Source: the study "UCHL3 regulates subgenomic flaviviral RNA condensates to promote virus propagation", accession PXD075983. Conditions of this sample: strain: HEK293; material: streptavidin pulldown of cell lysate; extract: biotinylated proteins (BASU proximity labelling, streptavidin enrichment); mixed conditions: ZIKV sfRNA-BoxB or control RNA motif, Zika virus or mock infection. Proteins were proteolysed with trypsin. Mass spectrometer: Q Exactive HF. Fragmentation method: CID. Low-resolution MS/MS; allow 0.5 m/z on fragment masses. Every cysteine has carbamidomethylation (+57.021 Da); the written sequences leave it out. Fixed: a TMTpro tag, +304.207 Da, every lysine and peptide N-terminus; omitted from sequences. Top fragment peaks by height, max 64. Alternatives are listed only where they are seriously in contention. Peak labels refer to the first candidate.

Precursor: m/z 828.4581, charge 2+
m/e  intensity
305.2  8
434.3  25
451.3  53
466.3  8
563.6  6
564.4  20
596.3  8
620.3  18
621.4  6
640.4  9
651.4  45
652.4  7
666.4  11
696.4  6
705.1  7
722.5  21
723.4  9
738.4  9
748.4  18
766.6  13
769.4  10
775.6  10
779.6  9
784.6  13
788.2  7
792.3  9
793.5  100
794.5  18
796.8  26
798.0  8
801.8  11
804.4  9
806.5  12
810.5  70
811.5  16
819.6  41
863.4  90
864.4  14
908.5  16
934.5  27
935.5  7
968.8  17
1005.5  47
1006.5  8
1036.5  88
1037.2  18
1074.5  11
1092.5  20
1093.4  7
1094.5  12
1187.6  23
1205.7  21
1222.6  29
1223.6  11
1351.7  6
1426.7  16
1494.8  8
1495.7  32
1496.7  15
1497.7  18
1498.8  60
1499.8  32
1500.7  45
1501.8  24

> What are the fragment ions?
451.3 (y1); 564.4 (y2); 651.4 (y3); 722.5 (y4); 793.5 (y5); 908.5 (y6); 1036.5 (y7); 1222.6 (y9); 434.3 (b1); 620.3 (b3); 748.4 (b4); 863.4 (b5); 934.5 (b6); 1005.5 (b7); 1092.5 (b8); 1074.5 (b8-H2O); 1187.6 (b9-H2O); 1205.7 (b9 or y9-NH3); 819.6 (precursor-H2O^2); 621.4 (b3 13C); 652.4 (y3 13C); 723.4 (y4 13C); 794.5 (y5 13C); 864.4 (b5 13C); 935.5 (b6 13C); 1006.5 (b7 13C); 1093.4 (b8 13C); 1223.6 (y9 13C)

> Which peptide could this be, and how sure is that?
  EGEQDAASLK [very high, 99%]

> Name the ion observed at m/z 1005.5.
The peak at m/z 1005.5 comes from b7, that is, the first 7 residues (EGEQDAA), charge 1+.

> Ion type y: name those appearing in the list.
y1, y2, y3, y4, y5, y6, y7 and y9.

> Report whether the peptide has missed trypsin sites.
Zero.

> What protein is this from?
Zinc finger CCCH domain-containing protein 4 (ZC3H4, Q9UPT8), residues 1279 to 1288.